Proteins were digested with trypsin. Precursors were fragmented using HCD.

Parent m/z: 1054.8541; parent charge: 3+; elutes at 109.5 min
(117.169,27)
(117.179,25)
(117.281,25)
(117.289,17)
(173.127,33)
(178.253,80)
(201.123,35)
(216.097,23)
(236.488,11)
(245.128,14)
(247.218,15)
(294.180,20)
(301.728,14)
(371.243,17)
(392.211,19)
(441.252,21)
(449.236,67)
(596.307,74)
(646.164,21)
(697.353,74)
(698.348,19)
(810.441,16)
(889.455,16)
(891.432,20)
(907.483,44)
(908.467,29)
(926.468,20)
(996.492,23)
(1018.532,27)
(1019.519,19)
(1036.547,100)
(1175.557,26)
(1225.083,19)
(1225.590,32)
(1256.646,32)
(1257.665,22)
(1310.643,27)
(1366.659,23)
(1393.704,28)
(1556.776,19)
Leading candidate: SISQQGLVTGDEMLFYHFLTDQSFGTLK, high
Calculated monoisotopic mass: 3161.5380 Da
Error: +0.8 ppm
Explained intensity: 27%
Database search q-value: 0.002
Observed mass: 3161.540 Da
Order taken from the database: S1-I2, S3-L7, T9-F15, F18-L19, T20-K28
Assignments:
173.127  a2
201.123  b2
697.353  y12²⁺
996.492  y9
1175.557  y20²⁺
1225.083  y21²⁺
1225.590  y21²⁺ isotope
1256.646  y11
1393.704  y12
1556.776  y13